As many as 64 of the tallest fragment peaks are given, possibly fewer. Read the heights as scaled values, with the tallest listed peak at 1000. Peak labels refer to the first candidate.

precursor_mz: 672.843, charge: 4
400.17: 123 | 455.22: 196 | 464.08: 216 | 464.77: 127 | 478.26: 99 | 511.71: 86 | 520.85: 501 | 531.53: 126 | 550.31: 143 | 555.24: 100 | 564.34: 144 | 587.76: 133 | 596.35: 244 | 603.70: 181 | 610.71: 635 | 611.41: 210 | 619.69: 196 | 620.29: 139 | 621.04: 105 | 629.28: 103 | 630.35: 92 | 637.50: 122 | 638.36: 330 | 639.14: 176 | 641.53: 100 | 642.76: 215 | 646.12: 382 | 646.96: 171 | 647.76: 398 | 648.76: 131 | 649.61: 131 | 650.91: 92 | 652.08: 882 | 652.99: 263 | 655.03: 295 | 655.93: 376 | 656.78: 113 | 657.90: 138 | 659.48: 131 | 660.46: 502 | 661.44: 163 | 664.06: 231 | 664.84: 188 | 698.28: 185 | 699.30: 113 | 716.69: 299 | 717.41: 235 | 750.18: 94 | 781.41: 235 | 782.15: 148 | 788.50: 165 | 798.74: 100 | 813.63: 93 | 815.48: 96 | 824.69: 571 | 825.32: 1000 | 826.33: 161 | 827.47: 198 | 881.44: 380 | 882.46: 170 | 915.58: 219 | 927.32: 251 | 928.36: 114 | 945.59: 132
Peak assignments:
mz,ion
660.46,y11++
825.32,y14++
881.44,y15++
945.59,y16++
698.28,b5
520.85,b8++
781.41,y13++ or b6-H2O
Leading candidate: [+57.0215]-IRELETQISELQEDLESERASR
Est. probability: 30%
Could also be: IRELE[+57.0215]TQISELQEDLESERASR 15%; IRE[+57.0215]LETQISELQEDLESERASR 15%
Same sequence; the site is what is uncertain.

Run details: Proteins were digested with trypsin. Fragmentation | CID. Fragment tolerance: 0.5 m/z.